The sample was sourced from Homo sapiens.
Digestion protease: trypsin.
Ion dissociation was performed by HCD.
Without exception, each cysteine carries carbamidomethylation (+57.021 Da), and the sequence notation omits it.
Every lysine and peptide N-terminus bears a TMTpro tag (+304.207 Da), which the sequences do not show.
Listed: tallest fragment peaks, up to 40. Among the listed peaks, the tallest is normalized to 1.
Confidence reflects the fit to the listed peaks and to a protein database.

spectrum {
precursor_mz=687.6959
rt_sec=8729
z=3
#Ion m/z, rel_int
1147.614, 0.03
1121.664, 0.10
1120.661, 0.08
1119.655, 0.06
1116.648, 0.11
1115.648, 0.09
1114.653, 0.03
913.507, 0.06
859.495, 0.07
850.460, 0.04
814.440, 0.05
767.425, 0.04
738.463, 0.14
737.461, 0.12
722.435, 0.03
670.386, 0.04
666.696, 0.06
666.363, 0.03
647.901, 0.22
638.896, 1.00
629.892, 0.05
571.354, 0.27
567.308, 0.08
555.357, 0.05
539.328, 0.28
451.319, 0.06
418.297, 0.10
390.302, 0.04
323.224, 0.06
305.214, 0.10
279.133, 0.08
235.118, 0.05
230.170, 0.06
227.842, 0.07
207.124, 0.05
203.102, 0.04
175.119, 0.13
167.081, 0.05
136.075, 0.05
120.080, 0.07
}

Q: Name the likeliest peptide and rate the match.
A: FDLSM[Oxidation]PHVQDPSLVR (99%)

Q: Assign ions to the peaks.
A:
175.119 y1+
571.354 y5+
814.440 y7+
913.507 y8+
1147.614 y10+
567.308 b2+
767.425 b4+
850.460 b5-CH4SO+
666.363 prec-CH4SO+++
120.080 F immonium
305.214 whole tag
666.696 prec-CH4SO+++ isotope

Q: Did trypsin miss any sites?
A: It has none.

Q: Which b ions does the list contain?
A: b2 and b4.

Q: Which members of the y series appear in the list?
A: y1, y5, y7, y8 and y10.

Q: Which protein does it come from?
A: Receptor-type tyrosine-protein phosphatase F (PTPRF, P10586), residues 1116 to 1130.